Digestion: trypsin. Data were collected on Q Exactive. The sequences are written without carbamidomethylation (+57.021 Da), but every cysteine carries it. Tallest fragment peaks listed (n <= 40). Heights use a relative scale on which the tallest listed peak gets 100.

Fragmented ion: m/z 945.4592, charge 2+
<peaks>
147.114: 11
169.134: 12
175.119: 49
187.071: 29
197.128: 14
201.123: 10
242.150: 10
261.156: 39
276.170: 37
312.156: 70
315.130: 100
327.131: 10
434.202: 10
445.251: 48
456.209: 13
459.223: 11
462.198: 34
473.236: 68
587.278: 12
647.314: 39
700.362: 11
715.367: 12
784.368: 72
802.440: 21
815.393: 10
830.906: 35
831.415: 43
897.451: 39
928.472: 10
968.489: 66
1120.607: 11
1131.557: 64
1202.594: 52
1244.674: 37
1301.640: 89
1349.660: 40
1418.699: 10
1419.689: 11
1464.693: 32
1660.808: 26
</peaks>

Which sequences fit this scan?
GATPVDFAYAIHSDVGNR
Match confidence: high, 99%

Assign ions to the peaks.
y1 = 175.12 | y4 = 445.25 | y6 = 647.31 | y7 = 784.37 | y8 = 897.45 | y9 = 968.49 | y10 = 1131.56 | y11 = 1202.59 | y12 = 1349.66 | y13 = 1464.69 | y15 = 1660.81 | y15^2+ = 830.91 | internal PV-CO = 169.13 | internal PV = 197.13 | internal PVD = 312.16 | internal PVDF = 459.22 | y15^2+ 13C = 831.42